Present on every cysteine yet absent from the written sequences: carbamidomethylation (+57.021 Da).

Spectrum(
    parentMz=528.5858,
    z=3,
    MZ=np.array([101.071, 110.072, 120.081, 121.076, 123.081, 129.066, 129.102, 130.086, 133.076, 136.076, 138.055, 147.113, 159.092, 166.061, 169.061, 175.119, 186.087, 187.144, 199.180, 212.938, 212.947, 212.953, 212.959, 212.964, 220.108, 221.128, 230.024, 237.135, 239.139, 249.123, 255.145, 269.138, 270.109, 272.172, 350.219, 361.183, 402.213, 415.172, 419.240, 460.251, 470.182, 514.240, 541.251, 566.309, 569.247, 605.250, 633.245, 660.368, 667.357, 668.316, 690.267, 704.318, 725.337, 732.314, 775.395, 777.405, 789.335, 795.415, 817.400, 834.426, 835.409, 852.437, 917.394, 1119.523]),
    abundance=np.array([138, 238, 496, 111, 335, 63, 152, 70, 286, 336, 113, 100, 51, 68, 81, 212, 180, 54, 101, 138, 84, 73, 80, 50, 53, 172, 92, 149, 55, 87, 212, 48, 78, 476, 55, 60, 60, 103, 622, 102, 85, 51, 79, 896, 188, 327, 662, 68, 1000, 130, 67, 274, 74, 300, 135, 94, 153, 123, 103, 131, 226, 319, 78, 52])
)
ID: AM[+15.9949]HGGYVGQTFFPR (confidence 0.99)
Modified residues: oxidation on M2
Chemical formula: C72H102N20O19S
Calculated monoisotopic mass: 1582.7351 Da
Precursor mass error: +0.3 ppm
Bond coverage: 9 of 13
Protein match: NEDD8-conjugating enzyme Ubc12 (LOC104221151, A0A1U7W874)
Residues: 168-181
Order not shown by the fragments: A1-G5
Identified fragments: Q immonium = 101.071 | H immonium = 110.072 | F immonium = 120.081 | Y immonium = 136.076 | y(1) = 175.119 | internal GQ = 186.087 | internal TF-CO = 221.128 | internal TF = 249.123 | y(2)-NH3 = 255.145 | y(2) = 272.172 | y(3)-NH3 = 402.213 | internal HGGY = 415.172 | y(3) = 419.240 | b(5) = 470.182 | y(4) = 566.309 | b(6)-CH4SO = 569.247 | a(6) = 605.250 | b(6) = 633.245 | y(5) = 667.357 | b(7)-CH4SO = 668.316 | a(7) = 704.318 | b(8)-CH4SO = 725.337 | b(7) = 732.314 | y(6)-H2O = 777.405 | b(8) = 789.335 | y(6) = 795.415 | y(7)-H2O = 834.426 | y(7)-NH3 = 835.409 | y(7) = 852.437 | b(9) = 917.394

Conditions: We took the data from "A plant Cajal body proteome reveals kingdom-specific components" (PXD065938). Material from Nicotiana benthamiana was analysed. Recorded for this sample: material: leaf; extract: streptavidin-enriched biotinylated proteins; treatment: biotin labelling; method: Q Exactive HF, top7; pooled peak list. Enzymatic digestion was performed using trypsin. Processing: isotope clusters collapsed and converted to charge 1; other peaks left as measured.